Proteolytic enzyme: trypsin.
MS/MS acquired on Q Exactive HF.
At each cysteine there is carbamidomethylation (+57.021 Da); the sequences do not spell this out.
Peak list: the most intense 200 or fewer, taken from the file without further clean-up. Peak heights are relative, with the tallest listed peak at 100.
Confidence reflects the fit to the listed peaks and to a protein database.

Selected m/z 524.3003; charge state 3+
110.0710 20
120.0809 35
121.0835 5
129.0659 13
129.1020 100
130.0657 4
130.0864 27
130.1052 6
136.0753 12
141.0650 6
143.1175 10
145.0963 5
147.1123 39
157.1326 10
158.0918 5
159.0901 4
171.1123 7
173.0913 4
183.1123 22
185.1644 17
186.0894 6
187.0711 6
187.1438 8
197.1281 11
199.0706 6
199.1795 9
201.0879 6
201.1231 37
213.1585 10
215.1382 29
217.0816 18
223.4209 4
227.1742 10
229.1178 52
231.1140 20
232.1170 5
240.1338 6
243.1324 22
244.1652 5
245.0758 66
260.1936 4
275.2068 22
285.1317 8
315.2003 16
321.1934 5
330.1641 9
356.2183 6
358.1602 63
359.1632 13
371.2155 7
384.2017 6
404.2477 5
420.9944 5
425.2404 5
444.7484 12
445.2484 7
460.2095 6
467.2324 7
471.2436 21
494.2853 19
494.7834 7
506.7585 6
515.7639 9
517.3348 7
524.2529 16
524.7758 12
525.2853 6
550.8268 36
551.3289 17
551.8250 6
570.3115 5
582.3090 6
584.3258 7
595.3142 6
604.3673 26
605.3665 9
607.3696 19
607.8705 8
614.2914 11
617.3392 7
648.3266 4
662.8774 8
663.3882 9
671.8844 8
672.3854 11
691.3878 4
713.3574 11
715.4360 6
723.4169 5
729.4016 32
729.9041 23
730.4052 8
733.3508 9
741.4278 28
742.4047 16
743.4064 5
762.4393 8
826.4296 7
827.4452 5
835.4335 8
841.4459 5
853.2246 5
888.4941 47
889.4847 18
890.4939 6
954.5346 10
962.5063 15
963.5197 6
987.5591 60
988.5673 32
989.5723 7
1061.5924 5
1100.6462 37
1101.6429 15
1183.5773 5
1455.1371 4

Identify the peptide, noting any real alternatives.
IDEIIVFHSLEKK (confidence 99%)

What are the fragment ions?
* 110.07 = immonium H
* 120.08 = immonium F
* 121.08 = immonium F isotope
* 129.10 = y1-H2O
* 130.09 = y1-NH3
* 130.11 = y1-H2O isotope
* 147.11 = y1
* 185.16 = int. IV-CO
* 199.18 = int. II-CO
* 201.12 = a2
* 213.16 = int. IV
* 215.14 = int. EI-CO
* 217.08 = int. DE-CO
* 227.17 = int. II
* 229.12 = b2
* 243.13 = int. EI
* 245.08 = int. DE
* 275.21 = y2
* 285.13 = int. FH
* 330.16 = a3
* 356.22 = int. EII
* 358.16 = b3
* 359.16 = b3 isotope
* 371.22 = y6^2
* 384.20 = int. VFH
* 404.25 = y3
* 444.75 = y7^2
* 445.25 = y7^2 isotope
* 471.24 = b4
* 494.29 = y8^2
* 494.78 = y8^2 isotope
* 517.33 = y4
* 550.83 = y9^2
* 551.33 = y9^2 isotope
* 584.33 = b5
* 604.37 = y5
* 605.37 = y5 isotope
* 607.37 = y10^2
* 607.87 = y10^2 isotope
* 662.88 = y11-H2O^2
* 671.88 = y11^2
* 672.39 = y11^2 isotope
* 723.42 = y6-H2O
* 729.40 = y12^2
* 729.90 = y12^2 isotope
* 730.41 = y12^2 2nd isotope
* 741.43 = y6
* 888.49 = y7
* 987.56 = y8
* 988.57 = y8 isotope
* 989.57 = y8 2nd isotope
* 1100.65 = y9
* 1101.64 = y9 isotope